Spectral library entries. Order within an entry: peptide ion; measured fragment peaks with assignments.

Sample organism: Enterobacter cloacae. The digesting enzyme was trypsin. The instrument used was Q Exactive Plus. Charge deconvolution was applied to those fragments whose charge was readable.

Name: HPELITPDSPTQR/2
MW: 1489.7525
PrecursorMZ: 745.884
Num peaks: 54
110.072 14 immonium H
120.081 2
129.103 2
136.076 5
143.118 2
147.114 2
171.113 3 int TP-CO
175.120 7 y1
199.108 1 int TP
227.103 7 int PE
234.145 2
235.120 24 b2
240.099 2
242.151 2
243.110 2
299.062 2
301.060 3
339.168 1
340.188 7 int PEL
346.152 17 b3-H2O
360.027 2
364.162 2 b3
417.026 1
418.210 2
453.271 2 int PELI
477.246 2 b4
501.278 2 y4
545.305 2
554.314 2
572.324 1 b5-H2O
588.313 30 y5
691.385 1 b6
702.330 1
714.864 2
727.869 1
728.363 3
729.350 2
800.391 18 y7
807.401 1
828.426 2
850.361 2
851.376 1
885.446 7 b8-H2O
901.437 16 y8
903.450 1 b8
1014.519 9 y9
1127.608 15 y10
1221.505 1
1256.653 15 y11
1353.697 4 y12
1353.709 6
1354.676 4
1472.753 90
1491.751 100
Certainty: 0.99